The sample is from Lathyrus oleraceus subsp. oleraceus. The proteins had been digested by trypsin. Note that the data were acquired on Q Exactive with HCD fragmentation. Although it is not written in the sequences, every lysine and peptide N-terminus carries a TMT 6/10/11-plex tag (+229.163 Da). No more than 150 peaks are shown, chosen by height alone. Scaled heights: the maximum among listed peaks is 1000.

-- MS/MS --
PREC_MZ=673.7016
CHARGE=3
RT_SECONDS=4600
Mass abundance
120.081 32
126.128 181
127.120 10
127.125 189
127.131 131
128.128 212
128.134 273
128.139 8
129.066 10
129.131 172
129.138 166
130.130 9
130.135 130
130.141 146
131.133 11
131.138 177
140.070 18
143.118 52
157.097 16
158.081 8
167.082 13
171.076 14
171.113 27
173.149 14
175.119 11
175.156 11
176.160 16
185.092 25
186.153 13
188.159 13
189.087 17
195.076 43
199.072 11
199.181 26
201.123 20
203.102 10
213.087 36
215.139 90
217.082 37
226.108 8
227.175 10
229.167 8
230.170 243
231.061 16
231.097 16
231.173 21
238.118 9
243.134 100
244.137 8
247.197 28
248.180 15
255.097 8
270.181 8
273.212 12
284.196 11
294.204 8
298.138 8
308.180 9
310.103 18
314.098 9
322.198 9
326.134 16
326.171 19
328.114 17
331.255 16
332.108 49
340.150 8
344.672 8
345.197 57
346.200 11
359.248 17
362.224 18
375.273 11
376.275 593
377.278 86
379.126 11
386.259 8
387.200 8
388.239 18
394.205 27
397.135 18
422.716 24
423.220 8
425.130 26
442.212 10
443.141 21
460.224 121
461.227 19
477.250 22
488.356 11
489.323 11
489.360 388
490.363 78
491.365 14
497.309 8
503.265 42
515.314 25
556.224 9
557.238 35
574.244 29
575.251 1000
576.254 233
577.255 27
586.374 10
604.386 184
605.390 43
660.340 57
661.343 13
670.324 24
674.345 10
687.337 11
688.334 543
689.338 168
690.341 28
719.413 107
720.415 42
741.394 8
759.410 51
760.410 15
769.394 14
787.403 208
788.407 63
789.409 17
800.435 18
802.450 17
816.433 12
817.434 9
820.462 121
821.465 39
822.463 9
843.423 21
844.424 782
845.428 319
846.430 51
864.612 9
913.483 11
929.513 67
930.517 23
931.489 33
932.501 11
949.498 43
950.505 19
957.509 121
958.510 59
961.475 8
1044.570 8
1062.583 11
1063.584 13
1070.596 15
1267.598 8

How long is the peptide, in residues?
It contains 14 residues.

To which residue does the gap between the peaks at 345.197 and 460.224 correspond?
Taking the difference yields 115.027, in agreement with aspartate (D), residue mass 115.027.

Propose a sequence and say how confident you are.
DDDIVGILETDDIK (prob. 99%)

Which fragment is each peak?
mz,ion
126.13,reporter
127.12,reporter
127.13,reporter
127.13,reporter
128.13,reporter
128.13,reporter
128.14,reporter
129.13,reporter
129.14,reporter
130.13,reporter
130.14,reporter
130.14,reporter
131.13,reporter
131.14,reporter
143.12,int. GI-CO
157.10,int. VG
171.11,int. GI
189.09,int. TD-CO
199.07,int. TD-H2O
199.18,int. IL-CO
203.10,int. ET-CO
213.09,int. ET-H2O
215.14,int. LE-CO
217.08,int. TD
227.18,int. IL
230.17,tag ion
231.06,int. DD
231.10,int. ET
231.17,tag ion isotope
243.13,int. LE
244.14,int. LE isotope
270.18,int. IVG
284.20,int. GIL
314.10,int. TDD-H2O
332.11,int. TDD
345.20,b1
346.20,b1 isotope
359.25,y1-NH3
376.28,y1
377.28,y1 isotope
442.21,b2-H2O
460.22,b2
461.23,b2 isotope
489.36,y2
490.36,y2 isotope
491.37,y2 2nd isotope
557.24,b3-H2O
575.25,b3
576.25,b3 isotope
577.26,b3 2nd isotope
586.37,y3-H2O
604.39,y3
605.39,y3 isotope
660.34,a4
661.34,a4 isotope
670.32,b4-H2O
688.33,b4
689.34,b4 isotope
690.34,b4 2nd isotope
719.41,y4
720.42,y4 isotope
759.41,a5
760.41,a5 isotope
769.39,b5-H2O
787.40,b5
788.41,b5 isotope
789.41,b5 2nd isotope
802.45,y5-H2O
816.43,a6
817.43,a6 isotope
820.46,y5
821.47,y5 isotope
822.46,y5 2nd isotope
844.42,b6
845.43,b6 isotope
846.43,b6 2nd isotope
929.51,a7
930.52,a7 isotope
931.49,y6-H2O
932.50,y6-H2O isotope
949.50,y6
950.51,y6 isotope
957.51,b7
958.51,b7 isotope
1044.57,y7-H2O
1062.58,y7
1063.58,y7 isotope
1070.60,b8

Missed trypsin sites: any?
None were missed.

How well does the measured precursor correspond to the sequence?
m/z (calc) = 673.7014; error = +0.2 ppm.

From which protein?
20 kDa chaperonin, chloroplastic (KIW84_013778, A0A9D5GY82, Pisum sativum), residues 146 to 159.

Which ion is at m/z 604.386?
For m/z 604.386, the assignment is y3: the last 3 residues (DIK), charge 1+.